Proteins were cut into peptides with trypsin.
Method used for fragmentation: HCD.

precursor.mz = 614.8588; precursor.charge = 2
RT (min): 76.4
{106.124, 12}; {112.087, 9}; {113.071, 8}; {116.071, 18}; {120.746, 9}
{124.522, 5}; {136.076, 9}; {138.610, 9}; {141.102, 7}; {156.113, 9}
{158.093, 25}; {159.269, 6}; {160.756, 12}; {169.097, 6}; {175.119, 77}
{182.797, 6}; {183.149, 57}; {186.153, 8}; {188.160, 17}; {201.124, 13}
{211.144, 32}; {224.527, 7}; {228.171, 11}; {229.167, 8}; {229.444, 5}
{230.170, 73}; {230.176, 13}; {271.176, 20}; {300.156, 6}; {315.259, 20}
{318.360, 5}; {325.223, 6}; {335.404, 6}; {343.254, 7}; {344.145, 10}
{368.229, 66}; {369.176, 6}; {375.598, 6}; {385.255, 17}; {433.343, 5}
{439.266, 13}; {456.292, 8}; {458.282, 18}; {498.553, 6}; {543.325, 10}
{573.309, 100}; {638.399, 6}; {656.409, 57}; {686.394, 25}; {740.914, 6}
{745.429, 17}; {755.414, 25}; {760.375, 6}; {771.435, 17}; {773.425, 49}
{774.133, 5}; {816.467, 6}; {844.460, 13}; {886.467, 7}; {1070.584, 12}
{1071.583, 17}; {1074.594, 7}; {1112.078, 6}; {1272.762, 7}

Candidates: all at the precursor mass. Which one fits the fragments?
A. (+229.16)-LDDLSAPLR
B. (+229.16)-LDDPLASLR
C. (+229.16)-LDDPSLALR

Candidate A, (+229.16)-LDDLSAPLR. Matching b and y ions: 13 for A, 7 for B and 7 for C.

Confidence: 99%
Explained peaks:
573.309,b3
175.119,y1
230.170,cleaved tag
368.229,y3-17
183.149,int. PL-28
656.409,y6
773.425,b5
211.144,int. PL
158.093,y1-17
686.394,b4
755.414,b5-18
271.176,y2-17
315.259,a1
458.282,b2
771.435,y7
385.255,y3
745.429,a5
201.124,int. LS
439.266,y4-17
844.460,b6
543.325,y5
344.145,int. DDL
112.087,imm(R-17)
456.292,y4
886.467,y8
141.102,int. AP-28
343.254,b1
638.399,y6-18
816.467,a6
169.097,int. AP